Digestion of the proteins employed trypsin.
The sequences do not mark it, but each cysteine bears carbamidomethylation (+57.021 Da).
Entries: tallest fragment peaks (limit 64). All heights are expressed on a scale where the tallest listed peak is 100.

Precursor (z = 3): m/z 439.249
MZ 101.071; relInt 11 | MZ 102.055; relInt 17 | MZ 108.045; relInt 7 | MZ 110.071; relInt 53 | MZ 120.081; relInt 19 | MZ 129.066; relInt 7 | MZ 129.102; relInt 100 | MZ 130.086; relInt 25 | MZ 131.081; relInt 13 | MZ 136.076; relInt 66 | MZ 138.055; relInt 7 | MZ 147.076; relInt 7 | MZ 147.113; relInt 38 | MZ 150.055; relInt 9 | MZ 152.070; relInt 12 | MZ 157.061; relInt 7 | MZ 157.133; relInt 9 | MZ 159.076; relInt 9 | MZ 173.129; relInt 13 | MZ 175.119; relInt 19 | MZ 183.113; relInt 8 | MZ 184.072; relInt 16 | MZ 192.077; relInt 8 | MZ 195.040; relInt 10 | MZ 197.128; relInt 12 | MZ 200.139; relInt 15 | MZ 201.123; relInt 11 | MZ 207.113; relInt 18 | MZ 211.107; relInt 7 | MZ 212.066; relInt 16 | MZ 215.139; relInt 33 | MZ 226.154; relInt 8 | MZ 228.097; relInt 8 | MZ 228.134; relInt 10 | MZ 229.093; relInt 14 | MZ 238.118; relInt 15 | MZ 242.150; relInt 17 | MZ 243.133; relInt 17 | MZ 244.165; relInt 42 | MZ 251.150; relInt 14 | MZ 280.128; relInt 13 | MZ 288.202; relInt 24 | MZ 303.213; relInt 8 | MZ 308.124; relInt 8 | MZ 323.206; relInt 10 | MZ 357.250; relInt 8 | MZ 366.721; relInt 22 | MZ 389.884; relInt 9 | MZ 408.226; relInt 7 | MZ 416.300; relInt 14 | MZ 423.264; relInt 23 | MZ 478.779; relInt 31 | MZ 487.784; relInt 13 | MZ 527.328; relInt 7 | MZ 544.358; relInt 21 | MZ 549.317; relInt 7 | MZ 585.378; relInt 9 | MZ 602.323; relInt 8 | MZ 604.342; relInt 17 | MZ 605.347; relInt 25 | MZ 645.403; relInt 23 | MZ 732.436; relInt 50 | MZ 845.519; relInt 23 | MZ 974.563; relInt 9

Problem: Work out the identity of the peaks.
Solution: 147.113 (y1 +K) | 303.213 (y2 +R) | 416.300 (y3 +L) | 544.358 (y4 +Q) | 645.403 (y5 +T) | 323.206 (y5^2) | 732.436 (y6 +S) | 366.721 (y6^2) | 845.519 (y7 +L) | 423.264 (y7^2) | 974.563 (y8 +E) | 487.784 (y8^2) | 229.093 (b2 +NN) | 129.102 (y1-H2O) | 130.086 (y1-NH3) | 200.139 (y3-NH3^2) | 527.328 (y4-NH3) | 478.779 (y8-H2O^2) | 212.066 (b2-NH3) | 101.071 (immonium Q) | 102.055 (immonium E)

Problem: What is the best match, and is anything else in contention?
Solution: NNLELSTQLRK [secure]